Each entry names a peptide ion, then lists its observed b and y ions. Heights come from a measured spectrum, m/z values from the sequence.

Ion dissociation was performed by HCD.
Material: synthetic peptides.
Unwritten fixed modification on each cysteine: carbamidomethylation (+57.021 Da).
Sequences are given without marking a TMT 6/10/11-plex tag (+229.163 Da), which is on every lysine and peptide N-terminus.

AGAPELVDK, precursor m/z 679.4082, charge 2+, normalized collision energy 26
moz 301.207 height 25 assignment b1
moz 358.229 height 17 assignment b2
moz 376.276 height 100 assignment y1
moz 429.266 height 94 assignment b3
moz 465.279 height 5 assignment y6²⁺
moz 491.303 height 22 assignment y2
moz 526.319 height 2 assignment b4
moz 590.371 height 14 assignment y3
moz 655.361 height 23 assignment b5
moz 703.455 height 20 assignment y4
moz 768.445 height 15 assignment b6
moz 832.498 height 4 assignment y5
moz 867.514 height 16 assignment b7
moz 929.551 height 87 assignment y6
moz 982.541 height 72 assignment b8
moz 1000.588 height 13 assignment y7
moz 1057.609 height 27 assignment y8

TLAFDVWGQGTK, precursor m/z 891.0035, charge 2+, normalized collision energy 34
moz 331.218 height 36 assignment b1
moz 376.276 height 27 assignment y1
moz 444.302 height 45 assignment b2
moz 477.323 height 9 assignment y2
moz 515.339 height 45 assignment b3
moz 534.345 height 36 assignment y3
moz 662.407 height 36 assignment b4
moz 719.425 height 55 assignment y5
moz 777.434 height 100 assignment b5
moz 876.503 height 45 assignment b6
moz 905.504 height 45 assignment y6
moz 1004.573 height 36 assignment y7
moz 1062.582 height 18 assignment b7
moz 1119.604 height 27 assignment b8
moz 1266.668 height 18 assignment y9
moz 1337.705 height 9 assignment y10

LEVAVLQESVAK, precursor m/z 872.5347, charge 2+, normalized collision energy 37
moz 343.254 height 42 assignment b1
moz 376.276 height 57 assignment y1
moz 447.313 height 58 assignment y2
moz 472.297 height 100 assignment b2
moz 546.381 height 17 assignment y3
moz 571.365 height 61 assignment b3
moz 633.413 height 40 assignment y4
moz 642.402 height 100 assignment b4
moz 741.471 height 79 assignment b5
moz 762.456 height 26 assignment y5
moz 854.555 height 36 assignment b6
moz 890.514 height 28 assignment y6
moz 982.613 height 16 assignment b7
moz 1003.599 height 37 assignment y7
moz 1102.667 height 16 assignment y8
moz 1111.656 height 13 assignment b8
moz 1173.704 height 19 assignment y9
moz 1198.688 height 9 assignment b9
moz 1272.772 height 10 assignment y10
moz 1297.756 height 3 assignment b10
moz 1368.794 height 4 assignment b11
moz 1401.815 height 8 assignment y11

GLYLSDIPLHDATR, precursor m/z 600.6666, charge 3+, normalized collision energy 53
moz 175.119 height 37 assignment y1
moz 276.167 height 5 assignment y2
moz 287.192 height 64 assignment b1
moz 300.148 height 15 assignment y5²⁺
moz 347.204 height 47 assignment y3
moz 400.276 height 100 assignment b2
moz 462.231 height 24 assignment y4
moz 563.339 height 65 assignment b3
moz 599.290 height 11 assignment y5
moz 676.423 height 10 assignment b4
moz 712.374 height 5 assignment y6
moz 763.455 height 4 assignment b5
moz 809.426 height 6 assignment y7
moz 878.482 height 15 assignment b6

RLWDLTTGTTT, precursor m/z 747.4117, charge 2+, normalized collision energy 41
moz 120.066 height 20 assignment y1
moz 221.113 height 23 assignment y2
moz 386.271 height 20 assignment b1
moz 457.276 height 20 assignment b5²⁺
moz 507.800 height 25 assignment b6²⁺
moz 558.324 height 15 assignment b7²⁺
moz 586.835 height 28 assignment b8²⁺
moz 685.435 height 10 assignment b3
moz 687.883 height 2 assignment b10²⁺
moz 800.462 height 100 assignment b4
moz 913.546 height 13 assignment b5
moz 1014.593 height 10 assignment b6
moz 1115.641 height 5 assignment b7
moz 1172.662 height 13 assignment b8
moz 1273.710 height 2 assignment b9

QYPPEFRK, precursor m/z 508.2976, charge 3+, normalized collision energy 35
moz 120.081 height 12 assignment imm F
moz 266.692 height 1 assignment y2²⁺
moz 340.226 height 100 assignment y3²⁺
moz 358.229 height 30 assignment b1
moz 376.276 height 15 assignment y1
moz 453.274 height 2 assignment y5²⁺
moz 501.800 height 22 assignment y6²⁺
moz 521.292 height 45 assignment b2
moz 574.309 height 2 assignment b7²⁺
moz 583.332 height 34 assignment y7²⁺
moz 618.345 height 2 assignment b3
moz 844.440 height 11 assignment b5
moz 905.541 height 1 assignment y5
moz 1002.593 height 3 assignment y6

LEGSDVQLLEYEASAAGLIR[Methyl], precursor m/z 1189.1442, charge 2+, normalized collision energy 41
moz 189.135 height 50 assignment y1
moz 302.219 height 4 assignment y2
moz 343.254 height 38 assignment b1
moz 415.303 height 2 assignment y3
moz 472.297 height 31 assignment b2
moz 529.318 height 11 assignment b3
moz 543.361 height 6 assignment y5
moz 614.398 height 4 assignment y6
moz 616.350 height 8 assignment b4
moz 731.377 height 100 assignment b5
moz 772.468 height 18 assignment y8
moz 830.446 height 29 assignment b6
moz 901.510 height 5 assignment y9
moz 958.504 height 51 assignment b7
moz 1064.573 height 15 assignment y10
moz 1071.588 height 24 assignment b8
moz 1184.672 height 8 assignment b9
moz 1193.616 height 8 assignment y11
moz 1306.700 height 7 assignment y12
moz 1313.715 height 10 assignment b10
moz 1419.784 height 6 assignment y13
moz 1476.778 height 2 assignment b11
moz 1547.843 height 5 assignment y14
moz 1605.821 height 2 assignment b12
moz 1646.911 height 10 assignment y15
moz 1761.938 height 2 assignment y16
moz 1905.964 height 4 assignment b16

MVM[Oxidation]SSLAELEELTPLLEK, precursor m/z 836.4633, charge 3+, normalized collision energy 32
moz 376.276 height 18 assignment y1
moz 414.773 height 16 assignment y5²⁺
moz 460.279 height 3 assignment b2
moz 465.297 height 2 assignment y6²⁺
moz 505.318 height 23 assignment y2
moz 607.315 height 3 assignment b3
moz 618.402 height 19 assignment y3
moz 694.347 height 2 assignment b4
moz 731.486 height 9 assignment y4
moz 781.379 height 7 assignment b5
moz 828.539 height 100 assignment y5
moz 894.463 height 15 assignment b6
moz 929.587 height 24 assignment y6
moz 965.500 height 14 assignment b7
moz 1042.671 height 7 assignment y7
moz 1094.542 height 36 assignment b8
moz 1171.714 height 4 assignment y8
moz 1207.626 height 12 assignment b9
moz 1300.756 height 3 assignment y9
moz 1336.669 height 6 assignment b10
moz 1465.712 height 7 assignment b11
moz 1578.796 height 3 assignment b12
moz 1679.843 height 2 assignment b13

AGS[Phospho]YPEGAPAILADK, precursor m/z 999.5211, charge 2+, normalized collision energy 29
moz 301.207 height 14 assignment b1
moz 358.229 height 15 assignment b2
moz 376.276 height 100 assignment y1
moz 491.303 height 16 assignment y2
moz 525.227 height 8 assignment b3
moz 562.340 height 31 assignment y3
moz 655.880 height 2 assignment y11²⁺
moz 675.424 height 24 assignment y4
moz 688.290 height 6 assignment b4
moz 737.411 height 2 assignment y12²⁺
moz 788.508 height 8 assignment y5
moz 859.545 height 2 assignment y6
moz 914.386 height 8 assignment b6
moz 956.598 height 55 assignment y7
moz 971.407 height 3 assignment b7
moz 1027.635 height 7 assignment y8
moz 1042.444 height 20 assignment b8
moz 1084.656 height 21 assignment y9
moz 1210.534 height 2 assignment b10
moz 1213.699 height 3 assignment y10
moz 1310.752 height 45 assignment y11
moz 1323.618 height 4 assignment b11
moz 1436.702 height 2 assignment b12
moz 1473.815 height 17 assignment y12
moz 1622.766 height 9 assignment b14

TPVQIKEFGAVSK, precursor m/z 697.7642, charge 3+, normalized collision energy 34
moz 331.218 height 76 assignment b1
moz 376.276 height 12 assignment y1
moz 463.308 height 24 assignment y2
moz 527.339 height 12 assignment b3
moz 562.376 height 12 assignment y3
moz 563.373 height 18 assignment b6²⁺
moz 627.895 height 29 assignment b7²⁺
moz 633.413 height 6 assignment y4
moz 655.398 height 12 assignment b4
moz 662.405 height 18 assignment y8²⁺
moz 690.435 height 24 assignment y5
moz 701.429 height 18 assignment b8²⁺
moz 718.948 height 12 assignment y9²⁺
moz 729.940 height 12 assignment b9²⁺
moz 765.458 height 18 assignment b10²⁺
moz 782.977 height 12 assignment y10²⁺
moz 814.992 height 12 assignment b11²⁺
moz 837.503 height 18 assignment y6
moz 881.037 height 100 assignment y12²⁺
moz 966.546 height 12 assignment y7

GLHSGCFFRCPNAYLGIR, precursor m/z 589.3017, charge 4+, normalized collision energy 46
moz 175.119 height 35 assignment y1
moz 269.171 height 16 assignment b3²⁺
moz 287.192 height 62 assignment b1
moz 288.203 height 8 assignment y2
moz 312.687 height 10 assignment b4²⁺
moz 341.198 height 8 assignment b5²⁺
moz 345.224 height 18 assignment y3
moz 400.276 height 100 assignment b2
moz 407.217 height 9 assignment y10³⁺
moz 421.213 height 9 assignment b6²⁺
moz 431.224 height 1 assignment b9³⁺
moz 458.309 height 16 assignment y4
moz 494.747 height 4 assignment b7²⁺
moz 537.335 height 13 assignment b3
moz 568.281 height 1 assignment b8²⁺
moz 621.372 height 10 assignment y5
moz 624.367 height 3 assignment b4
moz 646.332 height 1 assignment b9²⁺
moz 681.388 height 1 assignment b5
moz 683.856 height 3 assignment y11²⁺
moz 692.409 height 6 assignment y6
moz 757.390 height 1 assignment y12²⁺
moz 806.452 height 3 assignment y7
moz 831.895 height 3 assignment b12²⁺
moz 865.916 height 3 assignment y14²⁺
moz 903.505 height 9 assignment y8
moz 909.432 height 1 assignment y15²⁺
moz 1063.535 height 6 assignment y9

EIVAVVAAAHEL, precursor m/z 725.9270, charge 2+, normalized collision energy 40
moz 132.102 height 2 assignment y1
moz 359.213 height 27 assignment b1
moz 398.203 height 21 assignment y3
moz 469.241 height 4 assignment y4
moz 472.297 height 28 assignment b2
moz 540.278 height 1 assignment y5
moz 571.365 height 36 assignment b3
moz 611.315 height 1 assignment y6
moz 642.402 height 87 assignment b4
moz 660.380 height 1 assignment b11²⁺
moz 741.471 height 100 assignment b5
moz 840.539 height 38 assignment b6
moz 911.576 height 32 assignment b7
moz 982.613 height 19 assignment b8
moz 1053.651 height 8 assignment b9

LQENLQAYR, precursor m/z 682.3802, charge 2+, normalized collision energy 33
moz 175.119 height 100 assignment y1
moz 338.182 height 11 assignment y2
moz 343.254 height 66 assignment b1
moz 409.219 height 12 assignment y3
moz 471.313 height 28 assignment b2
moz 537.278 height 7 assignment y4
moz 600.355 height 21 assignment b3
moz 650.362 height 7 assignment y5
moz 714.398 height 31 assignment b4
moz 764.405 height 13 assignment y6
moz 827.482 height 16 assignment b5
moz 893.448 height 8 assignment y7
moz 955.541 height 18 assignment b6
moz 1021.506 height 21 assignment y8
moz 1026.578 height 16 assignment b7
moz 1189.641 height 9 assignment b8

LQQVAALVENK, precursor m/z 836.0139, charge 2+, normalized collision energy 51
moz 343.254 height 100 assignment b1
moz 376.276 height 22 assignment y1
moz 471.313 height 94 assignment b2
moz 490.319 height 16 assignment y2
moz 599.371 height 86 assignment b3
moz 619.361 height 9 assignment y3
moz 698.440 height 35 assignment b4
moz 718.430 height 6 assignment y4
moz 769.477 height 35 assignment b5
moz 831.514 height 2 assignment y5
moz 840.514 height 16 assignment b6
moz 953.598 height 4 assignment b7